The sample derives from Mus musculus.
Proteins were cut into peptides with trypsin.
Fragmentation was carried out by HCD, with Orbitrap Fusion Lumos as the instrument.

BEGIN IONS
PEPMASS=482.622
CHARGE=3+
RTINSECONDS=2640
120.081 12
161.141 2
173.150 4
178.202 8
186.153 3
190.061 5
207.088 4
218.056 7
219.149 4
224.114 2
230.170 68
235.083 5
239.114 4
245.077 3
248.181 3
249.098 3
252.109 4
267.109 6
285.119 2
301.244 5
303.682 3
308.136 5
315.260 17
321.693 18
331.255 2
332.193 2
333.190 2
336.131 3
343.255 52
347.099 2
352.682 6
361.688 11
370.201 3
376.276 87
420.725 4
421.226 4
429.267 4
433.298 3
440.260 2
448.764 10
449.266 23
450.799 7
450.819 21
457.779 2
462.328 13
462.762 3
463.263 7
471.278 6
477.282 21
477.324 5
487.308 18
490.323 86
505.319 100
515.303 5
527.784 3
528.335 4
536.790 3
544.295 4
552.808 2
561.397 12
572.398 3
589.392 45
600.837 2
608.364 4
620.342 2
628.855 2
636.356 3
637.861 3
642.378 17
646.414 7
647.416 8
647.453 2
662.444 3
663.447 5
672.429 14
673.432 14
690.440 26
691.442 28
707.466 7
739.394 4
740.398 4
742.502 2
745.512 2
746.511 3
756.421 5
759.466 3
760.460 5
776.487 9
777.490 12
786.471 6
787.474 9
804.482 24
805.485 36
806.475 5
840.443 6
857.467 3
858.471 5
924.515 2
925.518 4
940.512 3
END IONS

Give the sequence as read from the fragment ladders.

The uncharged mass of the precursor at m/z 482.622 (3+) is 1444.844 Da.

The y ions, taken from the C-terminus, build up from water plus a proton (19.018):
y1 376.276: +357.258 = K(+229.16)
y2 505.319: +129.043 = E
y3 642.378: +137.059 = H
y4 756.421: +114.043 = N
y5 857.467: +101.046 = T
From the last y ion to the whole peptide (MH+): 588.38 = a gap, not read here

Starting from a proton (1.007), the b series reads from the N-terminus:
b1 343.255: +342.248 = L/I with the terminal +229.16
b2 490.323: +147.068 = F
b3 589.392: +99.069 = V
b4 690.440: +101.048 = T
b5 804.482: +114.042 = N
Last b ion to MH+ minus water: 623.36 = a gap, not read here

The sequence assigned to this spectrum is (tmt)-LFVTNHEK(tmt), and its computed mass is 1444.844 Da. The steps do not tell L from I, so the letters chosen there are not shown by the ladders.

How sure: 99%
Explained peaks:
| m/z | ion |
|---|---|
| 120.081 | immonium F |
| 224.114 | internal NH-CO |
| 230.170 | cleaved tag |
| 239.114 | internal HE-CO |
| 249.098 | internal HE-H2O |
| 252.109 | internal NH |
| 267.109 | internal HE |
| 315.260 | a1+ |
| 321.693 | y3++ |
| 343.255 | b1+ |
| 370.201 | y4-NH3++ |
| 376.276 | y1+ |
| 420.725 | y5-NH3++ |
| 421.226 | y5-NH3++ 13C |
| 462.328 | a2+ |
| 462.762 | b6-NH3++ |
| 471.278 | b6++ |
| 487.308 | y2-H2O+ |
| 490.323 | b2+ |
| 505.319 | y2+ |
| 561.397 | a3+ |
| 589.392 | b3+ |
| 642.378 | y3+ |
| 662.444 | a4+ |
| 672.429 | b4-H2O+ |
| 690.440 | b4+ |
| 739.394 | y4-NH3+ |
| 756.421 | y4+ |
| 776.487 | a5+ |
| 786.471 | b5-H2O+ |
| 804.482 | b5+ |
| 840.443 | y5-NH3+ |
| 857.467 | y5+ |
| 924.515 | b6-NH3+ |